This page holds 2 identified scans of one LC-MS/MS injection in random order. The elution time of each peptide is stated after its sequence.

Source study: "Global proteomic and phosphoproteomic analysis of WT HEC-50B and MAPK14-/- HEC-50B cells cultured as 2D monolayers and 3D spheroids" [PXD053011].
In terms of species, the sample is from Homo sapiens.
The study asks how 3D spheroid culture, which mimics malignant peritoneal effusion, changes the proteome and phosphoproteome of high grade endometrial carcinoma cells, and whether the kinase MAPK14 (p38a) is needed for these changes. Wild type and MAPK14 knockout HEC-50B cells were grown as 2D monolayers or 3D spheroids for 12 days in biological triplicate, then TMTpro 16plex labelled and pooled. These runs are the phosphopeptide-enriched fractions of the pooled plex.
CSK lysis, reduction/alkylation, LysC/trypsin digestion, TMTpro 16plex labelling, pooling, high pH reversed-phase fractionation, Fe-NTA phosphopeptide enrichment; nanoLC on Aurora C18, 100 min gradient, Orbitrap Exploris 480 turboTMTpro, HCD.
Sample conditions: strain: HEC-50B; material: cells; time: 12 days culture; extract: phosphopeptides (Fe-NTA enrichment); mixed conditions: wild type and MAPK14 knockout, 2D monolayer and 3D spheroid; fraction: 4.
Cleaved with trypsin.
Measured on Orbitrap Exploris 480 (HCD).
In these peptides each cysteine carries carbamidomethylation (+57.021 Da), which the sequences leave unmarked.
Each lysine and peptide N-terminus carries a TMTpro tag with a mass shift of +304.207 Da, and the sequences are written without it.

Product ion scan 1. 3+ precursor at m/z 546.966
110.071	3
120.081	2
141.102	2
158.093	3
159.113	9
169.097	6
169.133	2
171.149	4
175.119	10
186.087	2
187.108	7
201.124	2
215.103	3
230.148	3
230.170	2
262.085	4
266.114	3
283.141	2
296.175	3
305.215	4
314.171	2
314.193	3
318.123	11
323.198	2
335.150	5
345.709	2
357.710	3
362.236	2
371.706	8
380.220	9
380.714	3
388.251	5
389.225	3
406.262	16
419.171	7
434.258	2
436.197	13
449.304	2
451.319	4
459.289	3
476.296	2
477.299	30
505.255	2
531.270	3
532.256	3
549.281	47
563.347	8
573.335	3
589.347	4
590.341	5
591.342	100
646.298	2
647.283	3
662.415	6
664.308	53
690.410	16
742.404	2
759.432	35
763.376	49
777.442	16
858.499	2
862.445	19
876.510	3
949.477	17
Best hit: TANVSVVDLTCR, probability 0.99
Interpreted peaks:
175.12  y(1) +R
335.15  y(2) +C
436.20  y(3) +T
549.28  y(4) +L
664.31  y(5) +D
763.38  y(6) +V
862.45  y(7) +V
949.48  y(8) +S
406.26  b(1) +T
477.30  b(2) +A
591.34  b(3) +N
690.41  b(4) +V
777.44  b(5) +S
876.51  b(6) +V
158.09  y(1)-NH3
318.12  y(2)-NH3
419.17  y(3)-NH3
531.27  y(4)-H2O
532.26  y(4)-NH3
646.30  y(5)-H2O
647.28  y(5)-NH3
459.29  b(2)-H2O
573.34  b(3)-H2O
759.43  b(5)-H2O
858.50  b(6)-H2O
449.30  a(2)
563.35  a(3)
662.42  a(4)
159.11  VS-CO internal
169.10  VS-H2O internal
186.09  AN internal
187.11  VS internal
215.10  VD internal
262.09  TC internal
314.17  VVD internal
305.22  tag ion
tR = 51.9 min

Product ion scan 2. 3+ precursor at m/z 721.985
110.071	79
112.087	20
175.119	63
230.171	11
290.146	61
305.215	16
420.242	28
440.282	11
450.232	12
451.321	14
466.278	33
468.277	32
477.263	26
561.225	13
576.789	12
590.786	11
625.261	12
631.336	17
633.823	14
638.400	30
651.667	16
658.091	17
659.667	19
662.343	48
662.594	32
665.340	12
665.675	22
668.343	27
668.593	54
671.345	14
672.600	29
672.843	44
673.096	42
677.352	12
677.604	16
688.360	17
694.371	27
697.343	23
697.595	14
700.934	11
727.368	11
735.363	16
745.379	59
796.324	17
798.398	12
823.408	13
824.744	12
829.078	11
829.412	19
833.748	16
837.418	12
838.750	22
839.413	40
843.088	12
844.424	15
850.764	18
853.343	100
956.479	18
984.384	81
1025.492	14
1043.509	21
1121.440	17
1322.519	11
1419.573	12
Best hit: DGPGGGPGGSHMGGNYGDDR, probability 0.99
Interpreted peaks:
175.12  y(1) +R
290.15  y(2) +D
625.26  y(5) +YGD
796.32  y(7) +GN
853.34  y(8) +G
984.38  y(9) +M
1121.44  y(10) +H
561.23  y(10)++
1322.52  y(13) +GGS
1419.57  y(14) +P
420.24  b(1) +D
477.26  b(2) +G
631.34  b(4) +PG
688.36  b(5) +G
745.38  b(6) +G
956.48  b(9) +PGG
1043.51  b(10) +S
590.79  b(11)++ +H
727.37  b(6)-H2O
1025.49  b(10)-H2O
110.07  H immonium
112.09  R-NH3 immonium
305.22  tag ion
tR = 28.8 min